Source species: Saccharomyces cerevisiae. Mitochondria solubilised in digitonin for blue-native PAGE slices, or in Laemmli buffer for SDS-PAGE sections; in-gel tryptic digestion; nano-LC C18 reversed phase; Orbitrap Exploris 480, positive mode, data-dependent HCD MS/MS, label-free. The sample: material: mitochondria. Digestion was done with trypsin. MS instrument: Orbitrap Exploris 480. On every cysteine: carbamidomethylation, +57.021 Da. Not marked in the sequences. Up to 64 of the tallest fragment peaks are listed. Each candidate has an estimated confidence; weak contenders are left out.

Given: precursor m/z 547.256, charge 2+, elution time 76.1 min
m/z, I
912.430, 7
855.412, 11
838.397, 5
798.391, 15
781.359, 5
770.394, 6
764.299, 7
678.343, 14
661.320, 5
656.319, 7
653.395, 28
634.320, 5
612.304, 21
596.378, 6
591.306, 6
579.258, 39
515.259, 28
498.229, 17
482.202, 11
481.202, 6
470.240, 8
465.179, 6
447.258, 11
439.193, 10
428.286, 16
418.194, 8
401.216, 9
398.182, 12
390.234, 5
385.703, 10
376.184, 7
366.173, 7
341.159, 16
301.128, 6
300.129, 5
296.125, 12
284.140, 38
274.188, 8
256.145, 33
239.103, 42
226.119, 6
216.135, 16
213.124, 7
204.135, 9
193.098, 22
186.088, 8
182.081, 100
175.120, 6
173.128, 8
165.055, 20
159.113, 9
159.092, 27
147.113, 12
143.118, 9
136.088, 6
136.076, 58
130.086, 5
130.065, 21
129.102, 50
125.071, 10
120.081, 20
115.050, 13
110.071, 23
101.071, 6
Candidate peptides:
- SKNANPWGGY [0.98]
Modifications: none
Theoretical neutral mass: 1092.4989 Da
Intensity explained: 54%
Backbone bonds with an ion: 7 of 9
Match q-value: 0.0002
Neutral mass: 1092.497 Da
Specificity: one end was not made by the enzyme
Stretches of unproven order: S1-K2, N3-A4
Ion assignments:
- 115.050: internal-GG
- 136.076: Imm-Y
- 159.092: Imm-W
- 182.081: y1
- 186.088: internal-NA
- 216.135: b2
- 239.103: y2
- 256.145: internal-PW-CO
- 284.140: internal-PW
- 296.125: y3
- 300.129: internal-NAN
- 301.128: internal-WGG
- 341.159: internal-PWG
- 398.182: internal-NPW
- 401.216: b4
- 482.202: y4
- 498.229: b5-NH3
- 515.259: b5
- 579.258: y5
- 770.394: a7
- 781.359: b7-NH3
- 798.391: b7
- 855.412: b8
- 912.430: b9